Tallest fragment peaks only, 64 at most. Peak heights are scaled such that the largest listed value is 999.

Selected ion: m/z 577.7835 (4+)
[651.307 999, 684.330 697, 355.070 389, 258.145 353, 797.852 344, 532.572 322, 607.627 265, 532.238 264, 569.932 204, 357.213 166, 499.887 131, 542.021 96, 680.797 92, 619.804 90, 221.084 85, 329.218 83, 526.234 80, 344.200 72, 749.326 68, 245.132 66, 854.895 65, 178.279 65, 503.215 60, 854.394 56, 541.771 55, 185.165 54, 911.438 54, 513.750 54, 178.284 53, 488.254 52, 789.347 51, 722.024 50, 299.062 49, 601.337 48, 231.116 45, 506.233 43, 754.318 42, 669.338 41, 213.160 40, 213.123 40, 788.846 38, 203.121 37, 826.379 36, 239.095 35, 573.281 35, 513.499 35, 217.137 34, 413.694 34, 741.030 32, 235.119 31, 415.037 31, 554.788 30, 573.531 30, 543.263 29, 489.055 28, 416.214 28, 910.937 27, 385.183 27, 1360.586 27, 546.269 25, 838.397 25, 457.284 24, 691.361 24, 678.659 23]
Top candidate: SGLVMLLPHGYEGQGPEHSSGR, 99%
Mods: none
Precursor error: -0.7 ppm
Matched intensity: 82%
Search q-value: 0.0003
Source protein: 2-oxoglutarate dehydrogenase E1 component (odhA, P23129)
Location: 716-737
Precursor neutral mass: 2307.105 Da
Residues the ladder does not order: G10-E12, G13-Q14, P16-E17, H18-R22
Fragment annotation:
y5+	543.26
y7++	385.18
y8+	826.38
y8++	413.69
y10++	506.23
y13+	1360.59
y13++	680.80
y14++	749.33
y14+++	499.89
y15++	797.85
y15+++	532.24
y16++	854.39
y16+++	569.93
y17++	910.94
y17+++	607.63
y18+++	651.31
y19+++	684.33
y19++++	513.50
y20+++	722.02
y20++++	541.77
y21+++	741.03
b3+	258.15
b4+	357.21
b5+	488.25
b6+	601.34
y5-NH3+	526.23
y15-H2O++	788.85
a4+	329.22
precursor-H2O++++	573.28
precursor-NH3++++	573.53
int(LV-CO)	185.17
int(VM-CO)	203.12
int(LV)	213.16
int(ML-CO)	217.14
int(VM)	231.12
int(PH)	235.12
int(ML)	245.13
int(LVM)	344.20
int(LVML)	457.28
y19++++ 13C	513.75
y15+++ 13C	532.57
y20++++ 13C	542.02
y15-H2O++ 13C	789.35
y16++ 13C	854.90
y17++ 13C	911.44

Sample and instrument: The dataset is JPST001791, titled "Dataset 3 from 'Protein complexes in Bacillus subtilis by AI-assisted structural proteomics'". The sample analysed here came from Bacillus subtilis subsp. subtilis str. 168. Experimental condition: strain: 168; material: cells, soluble proteome; treatment: in-cell crosslinking with DSSO; extract: crosslinked peptides enriched by cation exchange and size exclusion chromatography. Proteolytic enzyme: trypsin. Spectra from Orbitrap Fusion Lumos.